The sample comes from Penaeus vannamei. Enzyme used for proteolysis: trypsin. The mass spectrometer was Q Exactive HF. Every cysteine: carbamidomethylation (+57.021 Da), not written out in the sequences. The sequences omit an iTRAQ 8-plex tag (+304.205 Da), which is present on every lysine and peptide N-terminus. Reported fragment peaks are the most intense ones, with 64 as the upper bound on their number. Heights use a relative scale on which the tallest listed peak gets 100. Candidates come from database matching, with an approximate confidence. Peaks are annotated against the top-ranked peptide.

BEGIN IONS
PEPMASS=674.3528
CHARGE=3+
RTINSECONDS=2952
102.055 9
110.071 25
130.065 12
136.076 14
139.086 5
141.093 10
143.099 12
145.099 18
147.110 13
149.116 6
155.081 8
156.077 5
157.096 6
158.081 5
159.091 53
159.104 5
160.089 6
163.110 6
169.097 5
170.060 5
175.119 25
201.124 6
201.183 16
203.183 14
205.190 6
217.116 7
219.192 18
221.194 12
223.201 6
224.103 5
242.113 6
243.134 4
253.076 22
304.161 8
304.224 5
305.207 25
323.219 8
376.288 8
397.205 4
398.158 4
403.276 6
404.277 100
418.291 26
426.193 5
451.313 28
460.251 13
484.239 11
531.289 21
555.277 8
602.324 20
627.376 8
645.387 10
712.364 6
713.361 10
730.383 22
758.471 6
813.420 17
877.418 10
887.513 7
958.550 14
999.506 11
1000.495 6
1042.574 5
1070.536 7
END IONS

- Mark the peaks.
  y_1 175.119
y_2 304.161
y_4 460.251
y_5 531.289
y_6 602.324
y_7 730.383
y_8 877.418
b_1 404.277
b_4 645.387
b_5 758.471
b_6 887.513
b_7 958.550
y_7-17 713.361
y_8-64 813.420
y_9-64 999.506
y_10-64 1070.536
b_4-18 627.376
a_1 376.288
int. PG 155.081
int. GV 157.096
int. SL 201.124
int. PGS-18 224.103
int. PGS 242.113
int. LE 243.134
int. PGSLE 484.239
int. PGSLEA 555.277
imm(E) 102.055
imm(W) 159.091

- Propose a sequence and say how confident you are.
  1) VPGSLEAWM[+15.9949]QAAGVER 99%

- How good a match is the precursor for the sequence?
  We calculate m/z 674.3524, so the error is +0.5 ppm.

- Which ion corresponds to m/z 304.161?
  Peak m/z 304.161 -> y_2: the last 2 residues (ER), charge 1+.

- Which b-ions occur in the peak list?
  b1, b4, b5, b6 and b7.